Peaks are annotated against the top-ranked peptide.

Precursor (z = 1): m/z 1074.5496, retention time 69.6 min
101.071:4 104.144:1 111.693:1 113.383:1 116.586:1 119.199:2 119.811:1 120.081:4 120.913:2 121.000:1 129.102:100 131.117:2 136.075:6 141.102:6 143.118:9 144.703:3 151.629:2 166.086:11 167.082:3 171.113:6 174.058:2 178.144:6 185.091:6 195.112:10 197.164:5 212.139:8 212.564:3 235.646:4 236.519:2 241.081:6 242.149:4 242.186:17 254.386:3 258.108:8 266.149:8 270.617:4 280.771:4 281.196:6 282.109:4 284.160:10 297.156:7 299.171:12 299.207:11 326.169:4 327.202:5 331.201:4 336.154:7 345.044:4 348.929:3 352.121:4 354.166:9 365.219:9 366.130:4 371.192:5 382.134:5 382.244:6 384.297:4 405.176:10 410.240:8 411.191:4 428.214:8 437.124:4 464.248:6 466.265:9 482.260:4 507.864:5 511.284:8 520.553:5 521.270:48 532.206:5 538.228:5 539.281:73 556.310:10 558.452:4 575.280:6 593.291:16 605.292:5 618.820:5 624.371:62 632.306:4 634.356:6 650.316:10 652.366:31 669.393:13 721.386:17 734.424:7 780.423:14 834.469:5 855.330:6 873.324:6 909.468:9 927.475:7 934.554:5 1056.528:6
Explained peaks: 166.086 = y1, 593.291 = y5, 721.386 = y6, 834.469 = y7, 241.081 = b2, 354.166 = b3, 482.260 = b4, 539.281 = b5, 652.366 = b6, 780.423 = b7, 909.468 = b8, 405.176 = y3-H2O, 575.280 = y5-H2O, 464.248 = b4-H2O, 521.270 = b5-H2O, 634.356 = b6-H2O, 326.169 = a3, 511.284 = a5, 624.371 = a6, 1056.528 = precursor-H2O, 299.171 = internal GLQ, 299.207 = internal LKG, 371.192 = internal LQE, 428.214 = internal GLQE, 101.071 = Imm-Q, 120.081 = Imm-F
Leading candidate: [Gln->pyro-Glu]-QELKGLQEF
Conf.: 0.99
Alternative assignments: none close
Theoretical neutral mass: 1073.5393 Da; Precursor error: +2.8 ppm; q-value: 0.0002; Precursor neutral mass: 1073.542 Da; Stretches of unproven order: Q1-E2

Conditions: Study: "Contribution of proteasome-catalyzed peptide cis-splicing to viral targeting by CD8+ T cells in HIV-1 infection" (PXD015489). Material from Homo sapiens was analysed. The study asks whether proteasome-catalyzed peptide cis-splicing generates HLA class I-bound HIV-1 epitopes on infected cells. HLA-I peptides were immunoprecipitated from HIV-1-infected and uninfected human cell lines (C8166 T cells and CD4.221 single HLA allele transfectants) and sequenced de novo by LC-MS/MS to find spliced viral peptides. Conditions of this sample: strain: C8166; material: T cell line cells; treatment: uninfected; extract: HLA class I-bound peptides (W6/32 immunoprecipitation). A protease was not used on the sample before the peptides were measured. Tandem mass spectra were obtained on Orbitrap Fusion Lumos.